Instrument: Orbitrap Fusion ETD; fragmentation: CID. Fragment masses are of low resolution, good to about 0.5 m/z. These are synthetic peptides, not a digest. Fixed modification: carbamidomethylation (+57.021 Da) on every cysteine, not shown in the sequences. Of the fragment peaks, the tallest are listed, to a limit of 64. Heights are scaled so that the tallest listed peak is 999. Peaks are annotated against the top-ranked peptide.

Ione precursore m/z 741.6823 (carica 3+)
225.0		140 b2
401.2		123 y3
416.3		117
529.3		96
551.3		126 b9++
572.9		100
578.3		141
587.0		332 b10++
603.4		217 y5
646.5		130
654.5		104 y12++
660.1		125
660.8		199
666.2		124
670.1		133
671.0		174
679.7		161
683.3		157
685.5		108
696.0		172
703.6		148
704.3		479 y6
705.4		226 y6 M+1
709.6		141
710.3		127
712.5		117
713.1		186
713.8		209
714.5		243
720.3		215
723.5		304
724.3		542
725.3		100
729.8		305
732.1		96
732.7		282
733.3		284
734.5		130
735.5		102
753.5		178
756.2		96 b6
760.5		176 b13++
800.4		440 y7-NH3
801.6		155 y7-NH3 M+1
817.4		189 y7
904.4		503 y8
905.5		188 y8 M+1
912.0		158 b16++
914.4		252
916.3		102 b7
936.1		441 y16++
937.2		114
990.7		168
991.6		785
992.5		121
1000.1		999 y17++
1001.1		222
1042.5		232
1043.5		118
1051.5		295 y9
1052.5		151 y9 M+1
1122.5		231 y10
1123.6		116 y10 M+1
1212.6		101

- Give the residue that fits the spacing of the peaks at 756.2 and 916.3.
  The difference is 160.1, which corresponds to cysteine (C) with carbamidomethylation, residue mass 160.0.

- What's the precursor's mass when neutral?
  The value is 2222.025 Da, the product of (m/z − 1.00728) and 3.

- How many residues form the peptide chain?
  A total of 19 residues.

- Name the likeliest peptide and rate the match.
  SHQCNECGKAFSLTSDLIR, secure

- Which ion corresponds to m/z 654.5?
  Peak m/z 654.5 -> y12++: the last 12 residues (GKAFSLTSDLIR), charge 2+.